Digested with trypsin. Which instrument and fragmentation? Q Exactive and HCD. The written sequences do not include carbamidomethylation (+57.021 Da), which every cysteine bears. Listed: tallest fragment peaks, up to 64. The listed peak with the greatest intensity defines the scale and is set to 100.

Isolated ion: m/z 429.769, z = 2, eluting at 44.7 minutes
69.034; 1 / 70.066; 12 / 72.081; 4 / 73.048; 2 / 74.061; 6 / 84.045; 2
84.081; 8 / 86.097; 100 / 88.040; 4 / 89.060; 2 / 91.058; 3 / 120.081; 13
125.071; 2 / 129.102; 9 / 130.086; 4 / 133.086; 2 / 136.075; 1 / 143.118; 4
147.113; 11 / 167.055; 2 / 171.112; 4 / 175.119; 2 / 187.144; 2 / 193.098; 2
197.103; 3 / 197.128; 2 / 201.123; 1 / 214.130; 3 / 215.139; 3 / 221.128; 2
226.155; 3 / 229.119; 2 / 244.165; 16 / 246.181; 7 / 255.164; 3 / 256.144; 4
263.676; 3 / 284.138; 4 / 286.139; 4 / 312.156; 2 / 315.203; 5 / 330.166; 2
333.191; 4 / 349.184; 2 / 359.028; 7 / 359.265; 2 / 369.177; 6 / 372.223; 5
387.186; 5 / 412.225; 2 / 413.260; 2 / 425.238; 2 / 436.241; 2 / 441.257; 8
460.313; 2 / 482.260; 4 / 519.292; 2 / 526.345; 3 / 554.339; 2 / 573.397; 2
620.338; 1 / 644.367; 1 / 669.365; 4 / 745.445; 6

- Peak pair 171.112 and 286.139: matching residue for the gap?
  The gap equals 115.027 and corresponds to aspartate (D), which has a residue mass of 115.027.

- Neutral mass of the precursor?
  The neutral mass is 857.523 Da, from (m/z − 1.00728) × 2.

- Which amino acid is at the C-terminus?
  Lysine, i.e. K.

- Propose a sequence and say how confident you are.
  * LGDITIVK | 0.99

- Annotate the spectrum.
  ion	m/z
y_1	147.113
y_2	246.181
y_3	359.265
y_4	460.313
y_5	573.397
y_7	745.445
b_2	171.112
b_3	286.139
y_1-H2O	129.102
y_1-NH3	130.086
b_5-H2O	482.260
a_2	143.118
internal-IT-CO	187.144
internal-IT-H2O	197.128
internal-DI-CO	201.123
internal-IT	215.139
internal-DI	229.119
internal-DIT-H2O	312.156
internal-DIT	330.166
internal-GDIT	387.186
V immonium	72.081
T immonium	74.061
K-NH3 immonium	84.081
L/I immonium	86.097
D immonium	88.040

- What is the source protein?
  Gamma-glutamyl peptidase 1 (GGP1, Q9M0A7), residues 125 to 132.

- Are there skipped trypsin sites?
  No, none.

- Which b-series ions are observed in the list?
  b2 and b3.